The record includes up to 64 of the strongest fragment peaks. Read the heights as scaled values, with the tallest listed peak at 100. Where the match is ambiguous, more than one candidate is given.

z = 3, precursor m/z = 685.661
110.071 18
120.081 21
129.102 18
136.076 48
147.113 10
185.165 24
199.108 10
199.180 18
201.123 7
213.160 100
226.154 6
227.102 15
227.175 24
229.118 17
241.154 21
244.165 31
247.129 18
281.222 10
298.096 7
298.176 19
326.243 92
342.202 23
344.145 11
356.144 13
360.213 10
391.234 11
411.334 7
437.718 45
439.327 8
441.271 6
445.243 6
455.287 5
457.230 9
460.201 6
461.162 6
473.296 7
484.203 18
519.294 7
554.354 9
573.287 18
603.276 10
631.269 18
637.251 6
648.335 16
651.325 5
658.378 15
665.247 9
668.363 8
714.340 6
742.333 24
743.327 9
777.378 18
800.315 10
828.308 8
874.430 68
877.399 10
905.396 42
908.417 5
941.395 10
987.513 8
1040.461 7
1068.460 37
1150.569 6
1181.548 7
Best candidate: [+27.9949]-VLGFC[+57.0215]HYYLPEEQFPK (prob. 0.85)
PTMs: formylation on the N-terminus and carbamidomethylation on C5; Calculated mass: 2053.9608 Da; Matched intensity: 62%; From protein: Sodium/potassium-transporting ATPase subunit alpha-3 (Atp1a3, Q6PIC6); Position in protein: 542-557; Taxon: Mus musculus; Observed mass: 2053.961 Da
Matched peaks: 110.071 (immonium H); 120.081 (immonium F); 129.102 (y1-H2O); 136.076 (immonium Y); 147.113 (y1); 199.108 (PE-CO internal); 213.160 (a2); 226.154 (y2-H2O); 227.102 (PE internal); 241.154 (b2); 244.165 (y2); 298.096 (C[+57.0215]H internal); 298.176 (b3); 356.144 (PEE internal); 391.234 (y3); 437.718 (y7 2+); 445.243 (b4); 461.162 (C[+57.0215]HY internal); 484.203 (PEEQ internal); 519.294 (y4); 631.269 (PEEQF internal); 648.335 (y5); 714.340 (a6); 742.333 (b6); 777.378 (y6); 874.430 (y7); 877.399 (a7); 905.396 (b7); 987.513 (y8); 1040.461 (a8); 1068.460 (b8); 1150.569 (y9); 1181.548 (b9)

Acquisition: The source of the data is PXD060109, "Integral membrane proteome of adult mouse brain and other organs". Sample source (organism): Mus musculus. Sample details: genotype: wild type; material: forebrain; extract: integral membrane fraction (carbonate-extracted); time: adult. The digestion used trypsin.